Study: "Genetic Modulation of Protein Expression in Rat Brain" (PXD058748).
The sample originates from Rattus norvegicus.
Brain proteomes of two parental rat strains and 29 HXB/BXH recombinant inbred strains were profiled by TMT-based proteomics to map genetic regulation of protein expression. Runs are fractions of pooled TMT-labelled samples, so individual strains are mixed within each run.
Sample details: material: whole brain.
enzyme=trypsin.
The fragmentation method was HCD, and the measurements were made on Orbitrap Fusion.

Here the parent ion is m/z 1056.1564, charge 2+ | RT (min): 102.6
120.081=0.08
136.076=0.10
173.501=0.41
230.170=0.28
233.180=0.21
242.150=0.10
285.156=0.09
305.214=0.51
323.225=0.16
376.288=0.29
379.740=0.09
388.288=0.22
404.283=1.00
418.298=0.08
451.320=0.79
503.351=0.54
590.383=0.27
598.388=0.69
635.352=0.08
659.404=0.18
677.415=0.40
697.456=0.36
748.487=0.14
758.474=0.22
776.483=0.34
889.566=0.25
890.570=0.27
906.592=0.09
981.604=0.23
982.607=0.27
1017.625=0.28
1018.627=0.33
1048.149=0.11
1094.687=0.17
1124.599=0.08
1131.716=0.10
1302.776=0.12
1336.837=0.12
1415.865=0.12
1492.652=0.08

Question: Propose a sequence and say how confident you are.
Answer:
#1 [TMTpro]-VVSSVLQLGNIVFK[TMTpro]: very high

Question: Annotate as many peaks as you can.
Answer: y1 +K[TMTpro] 451.320, y2 +F 598.388, y3 +V 697.456, y6 +GNI 981.604, y7 +L 1094.687, b1 +[TMTpro]-V 404.283, b2 +V 503.351, b3 +S 590.383, b4 +S 677.415, b5 +V 776.483, b6 +L 889.566, b7 +Q 1017.625, b4-H2O 659.404, b5-H2O 758.474, a1 376.288, a5 748.487, internal-LQ 242.150, internal-LGN 285.156, immonium F 120.081, whole tag 305.214, b6+i 890.570, y6+i 982.607, b7+i 1018.627